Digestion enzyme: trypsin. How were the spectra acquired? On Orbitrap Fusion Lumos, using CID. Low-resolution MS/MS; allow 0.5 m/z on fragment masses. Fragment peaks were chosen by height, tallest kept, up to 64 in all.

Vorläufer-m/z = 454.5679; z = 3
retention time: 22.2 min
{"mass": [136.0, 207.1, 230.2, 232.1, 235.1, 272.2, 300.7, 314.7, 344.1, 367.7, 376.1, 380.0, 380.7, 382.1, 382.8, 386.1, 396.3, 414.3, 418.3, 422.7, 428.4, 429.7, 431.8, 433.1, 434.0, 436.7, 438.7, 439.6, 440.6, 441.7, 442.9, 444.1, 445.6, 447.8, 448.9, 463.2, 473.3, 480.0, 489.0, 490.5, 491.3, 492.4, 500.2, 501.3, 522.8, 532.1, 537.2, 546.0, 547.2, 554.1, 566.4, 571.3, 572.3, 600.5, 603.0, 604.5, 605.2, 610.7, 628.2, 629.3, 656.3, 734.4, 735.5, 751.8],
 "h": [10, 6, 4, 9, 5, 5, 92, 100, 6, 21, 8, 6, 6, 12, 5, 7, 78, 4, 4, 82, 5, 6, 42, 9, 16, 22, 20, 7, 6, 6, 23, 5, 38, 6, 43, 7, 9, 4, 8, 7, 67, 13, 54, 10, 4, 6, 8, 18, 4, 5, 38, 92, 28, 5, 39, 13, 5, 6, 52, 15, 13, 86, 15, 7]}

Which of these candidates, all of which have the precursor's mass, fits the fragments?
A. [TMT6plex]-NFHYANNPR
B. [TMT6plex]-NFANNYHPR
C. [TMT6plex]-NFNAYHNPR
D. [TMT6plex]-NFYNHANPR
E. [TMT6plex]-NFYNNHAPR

[TMT6plex]-NFHYANNPR (A).

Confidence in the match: confident, 99%
Matched peaks: immonium Y at 136.0, y2 at 272.2, b3^2 at 314.7, b1 at 344.1, y6^2 at 367.7, y3 at 386.1, b4^2 at 396.3, b5^2 at 431.8, y7^2 at 436.7, parent-18^3 at 448.9, a2 at 463.2, b2-18 at 473.3, b6^2 at 489.0, b2 at 491.3, b2+i at 492.4, y4 at 500.2, y4+i at 501.3, b7^2 at 546.0, y5 at 571.3, y5+i at 572.3, b3 at 628.2, b3+i at 629.3, y6 at 734.4, y6+i at 735.5